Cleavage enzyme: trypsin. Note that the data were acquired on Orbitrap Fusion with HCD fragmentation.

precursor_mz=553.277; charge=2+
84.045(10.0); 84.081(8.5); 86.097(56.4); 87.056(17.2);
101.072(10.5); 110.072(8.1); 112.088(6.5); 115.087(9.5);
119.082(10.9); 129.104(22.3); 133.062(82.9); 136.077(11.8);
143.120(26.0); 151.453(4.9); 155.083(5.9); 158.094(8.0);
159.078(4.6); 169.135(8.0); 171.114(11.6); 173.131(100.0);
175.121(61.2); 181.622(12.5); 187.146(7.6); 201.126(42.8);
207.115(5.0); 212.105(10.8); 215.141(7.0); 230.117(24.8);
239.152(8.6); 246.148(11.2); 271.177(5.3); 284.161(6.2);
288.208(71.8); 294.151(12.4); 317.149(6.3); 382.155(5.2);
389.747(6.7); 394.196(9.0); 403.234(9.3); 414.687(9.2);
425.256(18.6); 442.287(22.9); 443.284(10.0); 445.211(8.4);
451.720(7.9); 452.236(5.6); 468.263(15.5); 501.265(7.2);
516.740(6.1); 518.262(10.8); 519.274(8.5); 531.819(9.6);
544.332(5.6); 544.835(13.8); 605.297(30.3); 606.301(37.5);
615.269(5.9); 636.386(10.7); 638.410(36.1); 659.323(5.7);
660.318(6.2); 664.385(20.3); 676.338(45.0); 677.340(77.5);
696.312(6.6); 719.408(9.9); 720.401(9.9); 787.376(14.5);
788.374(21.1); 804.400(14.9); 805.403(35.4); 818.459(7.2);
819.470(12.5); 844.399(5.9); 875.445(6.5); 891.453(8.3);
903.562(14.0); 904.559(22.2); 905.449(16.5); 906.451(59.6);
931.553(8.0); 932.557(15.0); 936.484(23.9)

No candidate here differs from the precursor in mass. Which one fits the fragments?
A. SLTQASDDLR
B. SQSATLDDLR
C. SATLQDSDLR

SLTQASDDLR (A).

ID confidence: 99%
Marked peaks: 173.131 is a2, 288.208 is y2, 175.121 is y1, 86.097 is Imm-L/I, 676.338 is y6, 201.126 is b2, 605.297 is y5, 905.449 is y8, 804.400 is y7, 787.376 is y7-NH3, 294.151 is y5-H2O^2, 518.262 is y4, 101.072 is Imm-Q, 84.045 is Imm-Q-NH3, 403.234 is y3, 394.196 is y7-NH3^2, 158.094 is y1-NH3, 501.265 is b5, 112.088 is Imm-R-NH3, 284.161 is b3-H2O, 271.177 is y2-NH3